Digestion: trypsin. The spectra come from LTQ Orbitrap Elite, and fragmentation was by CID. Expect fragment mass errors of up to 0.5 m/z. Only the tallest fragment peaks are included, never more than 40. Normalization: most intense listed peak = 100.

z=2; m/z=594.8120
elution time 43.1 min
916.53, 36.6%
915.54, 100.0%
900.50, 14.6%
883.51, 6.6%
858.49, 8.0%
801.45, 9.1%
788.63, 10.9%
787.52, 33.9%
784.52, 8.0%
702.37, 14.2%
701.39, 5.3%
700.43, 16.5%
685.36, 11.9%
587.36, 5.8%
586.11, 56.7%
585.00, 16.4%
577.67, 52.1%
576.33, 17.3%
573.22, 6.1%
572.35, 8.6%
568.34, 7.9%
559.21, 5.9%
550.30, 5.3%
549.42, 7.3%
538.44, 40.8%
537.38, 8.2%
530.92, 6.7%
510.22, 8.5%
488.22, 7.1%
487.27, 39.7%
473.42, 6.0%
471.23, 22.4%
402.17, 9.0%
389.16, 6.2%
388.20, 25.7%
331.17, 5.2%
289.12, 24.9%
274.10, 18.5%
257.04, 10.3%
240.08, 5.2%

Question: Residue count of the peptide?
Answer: It contains 12 residues.

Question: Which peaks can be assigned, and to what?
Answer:
b2 274.10
y3 289.12
b3 331.17
y4 388.20
y4 iso1 389.16
b4 402.17
b5-H2O 471.23
y5 487.27
y5 iso1 488.22
y11^2 538.44
y6-H2O 568.34
precursor-H2O^2 586.11
b7-NH3 685.36
y7 700.43
y7 iso1 701.39
b7 702.37
b8-NH3 784.52
y8 787.52
y8 iso1 788.63
b8 801.45
y9 858.49
b9-NH3 883.51
b9 900.50
y10 915.54
y10 iso1 916.53

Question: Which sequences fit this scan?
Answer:
  LC[Carbamidomethyl]GASNVVVGGR, near certain, 99%

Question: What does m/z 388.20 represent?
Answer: The peak at m/z 388.20 belongs to y4, i.e. the last 4 residues (VGGR), charge 1+.